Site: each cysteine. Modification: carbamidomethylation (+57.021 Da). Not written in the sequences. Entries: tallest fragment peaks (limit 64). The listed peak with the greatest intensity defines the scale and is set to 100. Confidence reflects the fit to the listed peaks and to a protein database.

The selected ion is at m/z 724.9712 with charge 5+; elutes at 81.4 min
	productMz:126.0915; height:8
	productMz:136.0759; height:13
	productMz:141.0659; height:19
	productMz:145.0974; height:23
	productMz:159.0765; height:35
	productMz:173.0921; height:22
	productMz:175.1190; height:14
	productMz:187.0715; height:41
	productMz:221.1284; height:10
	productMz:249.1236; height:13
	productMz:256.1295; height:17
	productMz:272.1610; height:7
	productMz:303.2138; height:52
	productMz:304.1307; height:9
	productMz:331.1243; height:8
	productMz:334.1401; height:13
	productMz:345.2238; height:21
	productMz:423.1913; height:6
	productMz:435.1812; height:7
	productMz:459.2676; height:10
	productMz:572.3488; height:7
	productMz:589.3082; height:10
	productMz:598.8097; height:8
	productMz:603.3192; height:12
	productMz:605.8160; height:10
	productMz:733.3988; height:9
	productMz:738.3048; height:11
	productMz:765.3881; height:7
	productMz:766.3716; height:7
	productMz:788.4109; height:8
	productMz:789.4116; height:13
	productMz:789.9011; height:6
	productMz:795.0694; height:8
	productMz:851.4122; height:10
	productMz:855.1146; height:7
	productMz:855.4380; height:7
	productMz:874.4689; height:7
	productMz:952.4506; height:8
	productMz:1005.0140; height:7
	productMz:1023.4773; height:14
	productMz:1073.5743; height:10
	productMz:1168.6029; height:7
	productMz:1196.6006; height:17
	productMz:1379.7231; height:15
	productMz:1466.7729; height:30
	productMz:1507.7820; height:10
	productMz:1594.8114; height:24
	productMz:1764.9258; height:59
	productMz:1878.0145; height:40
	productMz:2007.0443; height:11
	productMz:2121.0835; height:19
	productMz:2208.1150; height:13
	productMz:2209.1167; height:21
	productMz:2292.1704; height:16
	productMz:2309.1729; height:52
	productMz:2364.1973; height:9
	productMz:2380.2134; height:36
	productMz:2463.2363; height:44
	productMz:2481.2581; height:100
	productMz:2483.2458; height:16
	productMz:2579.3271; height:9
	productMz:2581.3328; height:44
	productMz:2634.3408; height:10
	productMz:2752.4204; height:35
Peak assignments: 175.1190: y1, 345.2238: y2, 459.2676: y3, 572.3488: y4, 1073.5743: y9, 605.8160: y10++, 1507.7820: y13, 1764.9258: y15, 1878.0145: y16, 2007.0443: y17, 2121.0835: y18, 2208.1150: y19, 2309.1729: y20, 2380.2134: y21, 2481.2581: y22, 2752.4204: y25, 187.0715: b2, 334.1401: b3, 435.1812: b4, 874.4689: y15-NH3++, 2292.1704: y20-NH3, 2463.2363: y22-H2O, 2634.3408: y24-NH3, 738.3048: b7-H2O, 952.4506: b9-H2O, 1023.4773: b10-H2O, 159.0765: a2, 145.0974: internal TA-CO, 173.0921: internal TA, 221.1284: internal FT-CO, 249.1236: internal FT, 272.1610: internal TAV, 331.1243: internal SNE, 126.0915: Imm-K(ac)-NH3, 136.0759: Imm-Y, 2209.1167: y19 iso1
Potential peptides:
1. GEFTGTYITAVTATSNEIKESPLHGTQNTINK(+42.01)R - strong, 85%
2. something else - very weak, 15%
Modified residues: acetylation on K32; Formula: C156H250N44O55; Calculated monoisotopic mass: 3619.8118 Da; Mass error: +2.2 ppm; Backbone bonds with an ion: 19 of 32; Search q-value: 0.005; Source protein: Avidin (AVD, P02701); Protein's organism: Gallus gallus; Neutral mass: 3619.820 Da; Order taken from the database: G1-E2, G5-I8, T9-V11, K19-E20, S21-L23, G25-T29

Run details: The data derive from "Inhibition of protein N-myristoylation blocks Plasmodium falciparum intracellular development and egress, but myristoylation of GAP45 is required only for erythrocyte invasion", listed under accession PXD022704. This sample is of Plasmodium falciparum 3D7 origin. Sample conditions: strain: 3D7; material: schizont-stage parasites (saponin-lysed infected erythrocytes); treatment: vehicle (DMSO); time: 11 hours labelling, 34 to 45 hours post-invasion; medium: RPMI 1640 with Albumax II; extract: YnMyr-labelled proteins, neutravidin enriched. Digestion of the proteins employed trypsin. Instrument for these spectra: Q Exactive.